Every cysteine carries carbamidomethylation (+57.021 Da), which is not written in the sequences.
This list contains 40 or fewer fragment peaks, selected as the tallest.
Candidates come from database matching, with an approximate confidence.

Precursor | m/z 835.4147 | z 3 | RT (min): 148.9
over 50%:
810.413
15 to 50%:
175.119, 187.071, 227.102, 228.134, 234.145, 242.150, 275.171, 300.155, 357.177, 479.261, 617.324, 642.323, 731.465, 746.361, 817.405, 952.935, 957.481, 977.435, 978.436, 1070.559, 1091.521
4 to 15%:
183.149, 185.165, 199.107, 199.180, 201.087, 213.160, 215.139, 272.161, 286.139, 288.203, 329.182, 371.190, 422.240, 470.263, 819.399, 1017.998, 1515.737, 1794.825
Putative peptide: AVGEIIQDYDSDKLFPAYGFGAK (0.99)
Formula: C116H170N26O36
Calculated mass: 2503.2271 Da
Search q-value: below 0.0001
From protein: Copine-9 (Cpne9, Q1RLL3)
Organism: Mus musculus
Measured neutral mass: 2503.222 Da
Fragment matches:
275.171 y(3)
422.240 y(4)
479.261 y(5)
642.323 y(6)
810.413 y(8)
957.481 y(9)
1070.559 y(10)
1515.737 y(14)
1017.998 y(18) 2+
228.134 b(3)
357.177 b(4)
470.263 b(5)
952.935 y(17)-NH3 2+
329.182 a(4)
187.071 internal-GE
242.150 internal-IQ
286.139 internal-VGE
300.155 internal-GEI

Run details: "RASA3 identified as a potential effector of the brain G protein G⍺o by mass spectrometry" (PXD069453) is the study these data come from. The sample was taken from Mus musculus. Sample conditions: material: whole brain lysate immunoprecipitate; treatment: anti-Gαo IP, GTPγS; dose: 100 µM nucleotide; extract: gel plug in-gel tryptic digest. Digestion protease: trypsin. Instrument = Q Exactive Plus.